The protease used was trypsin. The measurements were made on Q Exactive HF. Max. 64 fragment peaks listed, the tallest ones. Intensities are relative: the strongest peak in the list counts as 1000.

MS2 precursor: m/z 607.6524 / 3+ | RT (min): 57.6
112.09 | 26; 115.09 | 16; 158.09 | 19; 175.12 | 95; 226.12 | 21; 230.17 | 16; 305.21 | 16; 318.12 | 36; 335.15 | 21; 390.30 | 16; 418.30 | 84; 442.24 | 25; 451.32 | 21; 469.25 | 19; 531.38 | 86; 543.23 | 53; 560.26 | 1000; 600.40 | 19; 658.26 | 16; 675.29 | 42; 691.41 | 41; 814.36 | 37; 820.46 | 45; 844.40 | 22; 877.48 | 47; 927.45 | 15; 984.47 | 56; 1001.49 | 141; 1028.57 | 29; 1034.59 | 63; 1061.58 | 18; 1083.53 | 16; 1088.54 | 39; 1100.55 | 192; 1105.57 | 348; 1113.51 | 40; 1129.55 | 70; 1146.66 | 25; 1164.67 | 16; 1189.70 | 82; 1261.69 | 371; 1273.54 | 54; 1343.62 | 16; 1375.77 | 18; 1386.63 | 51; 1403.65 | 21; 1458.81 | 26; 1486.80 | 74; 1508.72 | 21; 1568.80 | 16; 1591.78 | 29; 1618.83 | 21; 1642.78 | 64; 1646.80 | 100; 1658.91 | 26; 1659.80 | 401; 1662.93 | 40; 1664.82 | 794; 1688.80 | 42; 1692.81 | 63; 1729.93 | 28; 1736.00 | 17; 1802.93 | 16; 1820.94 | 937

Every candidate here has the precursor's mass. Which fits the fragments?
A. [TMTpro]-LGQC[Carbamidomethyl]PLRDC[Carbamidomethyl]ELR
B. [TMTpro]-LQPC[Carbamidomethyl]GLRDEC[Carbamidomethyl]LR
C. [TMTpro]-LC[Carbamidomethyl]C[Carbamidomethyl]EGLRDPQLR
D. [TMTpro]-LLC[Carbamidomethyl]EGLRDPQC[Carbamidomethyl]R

[TMTpro]-LLC[Carbamidomethyl]EGLRDPQC[Carbamidomethyl]R, labeled D.

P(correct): 99%
Peak identities: 175.12 [y1], 335.15 [y2], 560.26 [y4], 675.29 [y5], 1001.49 [y8], 1403.65 [y11], 418.30 [b1], 531.38 [b2], 691.41 [b3], 820.46 [b4], 877.48 [b5], 1146.66 [b7], 1261.69 [b8], 1486.80 [b10], 158.09 [y1-NH3], 318.12 [y2-NH3], 543.23 [y4-NH3], 658.26 [y5-NH3], 814.36 [y6-NH3], 927.45 [y7-NH3], 984.47 [y8-NH3], 1113.51 [y9-NH3], 1273.54 [y10-NH3], 1386.63 [y11-NH3], 390.30 [a1], 1458.81 [a10], 1820.94 [precursor], 442.24 [internal GLRD], 112.09 [imm(R-NH3)], 305.21 [tag ion]